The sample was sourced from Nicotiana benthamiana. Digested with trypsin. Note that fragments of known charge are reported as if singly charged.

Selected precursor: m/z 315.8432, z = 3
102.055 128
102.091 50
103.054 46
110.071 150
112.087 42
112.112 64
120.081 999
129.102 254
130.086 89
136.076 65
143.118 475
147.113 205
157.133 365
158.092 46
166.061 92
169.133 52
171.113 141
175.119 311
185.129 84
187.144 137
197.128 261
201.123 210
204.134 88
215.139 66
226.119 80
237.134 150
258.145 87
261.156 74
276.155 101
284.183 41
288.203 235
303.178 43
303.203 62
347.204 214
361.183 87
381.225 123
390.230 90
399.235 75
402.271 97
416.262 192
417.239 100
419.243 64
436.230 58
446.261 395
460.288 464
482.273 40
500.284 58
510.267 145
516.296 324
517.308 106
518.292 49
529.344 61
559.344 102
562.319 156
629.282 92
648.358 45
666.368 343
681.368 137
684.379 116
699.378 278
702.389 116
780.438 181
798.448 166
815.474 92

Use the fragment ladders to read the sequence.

The precursor at m/z 315.8432, charge 3+, has a neutral mass of 944.508 Da.

y ladder from the C-terminus, baseline water + proton = 19.018:
y1 147.113: +128.095 = K
y2 261.156: +114.043 = N
y? 562.319: +301.163 = residues left unassigned
y? 699.378: +137.059 = H
y? 798.448: +99.070 = V
MH+ - last y ion: 147.07 = F

That gives FVH[301.163 Da]NK; these steps do not settle the rest.

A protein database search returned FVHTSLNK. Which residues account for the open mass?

301.163 Da is TSL, whose residues add up to 301.164.
The peptide's calculated mass is 944.508 Da.

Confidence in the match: secure
Fragment ions: 110.071 -> imm(H), 120.081 -> imm(F), 129.102 -> y1-H2O, 130.086 -> y1-NH3, 147.113 -> y1, 261.156 -> y2, 562.319 -> y5, 681.368 -> y6-H2O, 699.378 -> y6, 780.438 -> y7-H2O, 798.448 -> y7